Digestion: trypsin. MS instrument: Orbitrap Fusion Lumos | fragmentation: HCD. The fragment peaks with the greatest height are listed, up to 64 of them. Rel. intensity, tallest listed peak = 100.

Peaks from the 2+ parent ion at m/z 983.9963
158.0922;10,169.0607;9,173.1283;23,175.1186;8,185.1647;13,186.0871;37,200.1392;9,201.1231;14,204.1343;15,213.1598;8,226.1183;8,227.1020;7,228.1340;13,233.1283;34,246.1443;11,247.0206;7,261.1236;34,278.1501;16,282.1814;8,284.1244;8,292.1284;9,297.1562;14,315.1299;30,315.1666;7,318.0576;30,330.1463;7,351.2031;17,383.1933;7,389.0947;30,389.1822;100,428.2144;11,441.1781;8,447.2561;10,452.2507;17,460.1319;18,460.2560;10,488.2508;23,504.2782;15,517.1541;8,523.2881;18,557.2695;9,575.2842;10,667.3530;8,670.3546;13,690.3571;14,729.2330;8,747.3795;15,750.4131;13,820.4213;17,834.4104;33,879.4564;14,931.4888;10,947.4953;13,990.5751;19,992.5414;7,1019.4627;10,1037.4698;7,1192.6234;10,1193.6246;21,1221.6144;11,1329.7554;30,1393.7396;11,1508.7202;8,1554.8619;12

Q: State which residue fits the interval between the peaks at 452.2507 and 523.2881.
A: Taking the difference yields 71.0374, in agreement with alanine (A), residue mass 71.0371.

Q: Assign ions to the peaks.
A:
204.1343,y2
351.2031,y3
452.2507,y4
523.2881,y5
750.4131,y8
879.4564,y9
992.5414,y10
1192.6234,y12
186.0871,b2
315.1299,b3
428.2144,b4
169.0607,b2-17
158.0922,a2
228.1340,internal GGI

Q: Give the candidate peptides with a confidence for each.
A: NAELM(+15.99)SLAEIEGGIATFGK
Conf.: 0.99

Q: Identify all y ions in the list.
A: y2, y3, y4, y5, y8, y9, y10 and y12.

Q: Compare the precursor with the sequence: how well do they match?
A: m/z calculated: 983.9931. Resulting error: +3.2 ppm.